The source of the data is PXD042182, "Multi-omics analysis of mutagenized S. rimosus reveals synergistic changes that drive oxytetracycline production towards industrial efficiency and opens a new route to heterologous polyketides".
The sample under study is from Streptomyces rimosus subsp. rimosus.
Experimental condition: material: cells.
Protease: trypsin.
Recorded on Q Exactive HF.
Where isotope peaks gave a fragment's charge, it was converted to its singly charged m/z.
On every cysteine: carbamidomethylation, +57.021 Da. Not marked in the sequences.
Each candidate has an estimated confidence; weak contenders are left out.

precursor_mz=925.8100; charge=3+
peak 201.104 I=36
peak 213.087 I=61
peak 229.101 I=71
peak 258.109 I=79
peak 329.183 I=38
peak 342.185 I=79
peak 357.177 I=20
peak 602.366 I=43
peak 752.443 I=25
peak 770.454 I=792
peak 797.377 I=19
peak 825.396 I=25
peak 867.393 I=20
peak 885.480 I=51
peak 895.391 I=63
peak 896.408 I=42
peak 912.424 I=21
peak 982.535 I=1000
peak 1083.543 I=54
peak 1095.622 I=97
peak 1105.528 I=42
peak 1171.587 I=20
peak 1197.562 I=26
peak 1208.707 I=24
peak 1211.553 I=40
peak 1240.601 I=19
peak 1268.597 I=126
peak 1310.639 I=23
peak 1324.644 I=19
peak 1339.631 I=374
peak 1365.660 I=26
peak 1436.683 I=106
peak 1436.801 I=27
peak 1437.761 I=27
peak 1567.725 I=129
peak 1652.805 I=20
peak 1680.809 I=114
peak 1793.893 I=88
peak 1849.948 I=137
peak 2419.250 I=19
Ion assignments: y6 602.366; y8 770.454; y9 885.480; y10 982.535; y11 1095.622; y12 1208.707; y14 1436.801; y24 2419.250; b3 258.109; b4 357.177; b10 895.391; b12 1105.528; b13 1268.597; b14 1339.631; b15 1436.683; b16 1567.725; b17 1680.809; b18 1793.893; y8-18 752.443; a4 329.183; a10 867.393; a13 1240.601; a17 1652.805; int. PM-28 201.104; int. PD 213.087; int. PM 229.101; int. PML 342.185
What it could be:
1) AADVSGGEAHPIYAPMLLPDPATAAALR: fairly confident, 90%
Mods: none; Error: +0.7 ppm; Matched intensity: 88%; Cleavages seen: 13 of 27